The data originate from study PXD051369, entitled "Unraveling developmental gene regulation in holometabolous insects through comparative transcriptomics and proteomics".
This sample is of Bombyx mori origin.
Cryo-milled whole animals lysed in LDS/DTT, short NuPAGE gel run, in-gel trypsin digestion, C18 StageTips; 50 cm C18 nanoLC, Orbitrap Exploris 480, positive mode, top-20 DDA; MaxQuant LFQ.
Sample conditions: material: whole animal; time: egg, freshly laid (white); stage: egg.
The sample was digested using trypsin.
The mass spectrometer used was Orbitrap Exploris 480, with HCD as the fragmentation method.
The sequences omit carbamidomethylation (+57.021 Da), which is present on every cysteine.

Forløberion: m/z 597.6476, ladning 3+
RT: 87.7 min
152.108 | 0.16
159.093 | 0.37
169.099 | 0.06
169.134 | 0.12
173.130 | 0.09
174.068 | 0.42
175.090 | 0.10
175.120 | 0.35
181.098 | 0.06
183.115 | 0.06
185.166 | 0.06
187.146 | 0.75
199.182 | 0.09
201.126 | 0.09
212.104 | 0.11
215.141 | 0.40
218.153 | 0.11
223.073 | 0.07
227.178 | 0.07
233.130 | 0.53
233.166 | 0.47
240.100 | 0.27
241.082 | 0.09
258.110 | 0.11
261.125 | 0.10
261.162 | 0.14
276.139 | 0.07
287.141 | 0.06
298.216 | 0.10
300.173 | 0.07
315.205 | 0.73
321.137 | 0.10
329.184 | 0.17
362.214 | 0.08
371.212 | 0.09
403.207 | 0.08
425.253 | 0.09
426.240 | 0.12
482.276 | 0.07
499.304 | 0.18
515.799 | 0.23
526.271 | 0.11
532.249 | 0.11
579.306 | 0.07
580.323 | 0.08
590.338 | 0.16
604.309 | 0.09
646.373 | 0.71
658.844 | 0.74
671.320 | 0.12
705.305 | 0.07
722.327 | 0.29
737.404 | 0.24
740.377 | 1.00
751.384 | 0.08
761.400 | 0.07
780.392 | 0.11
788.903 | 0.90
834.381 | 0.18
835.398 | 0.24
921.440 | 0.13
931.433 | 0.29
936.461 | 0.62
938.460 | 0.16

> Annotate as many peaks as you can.
175.120 [y1], 187.146 [a2], 215.141 [b2], 482.276 [y4-NH3], 499.304 [y4], 515.799 [y8^2+], 526.271 [y13^3+], 646.373 [y5], 658.844 [y11^2+], 740.377 [y12^2+], 761.400 [y6], 780.392 [y13-NH3^2+], 788.903 [y13^2+]

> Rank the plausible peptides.
LTPYGNDRLDFPNIR
Assignment confidence: 0.99
Also possible: -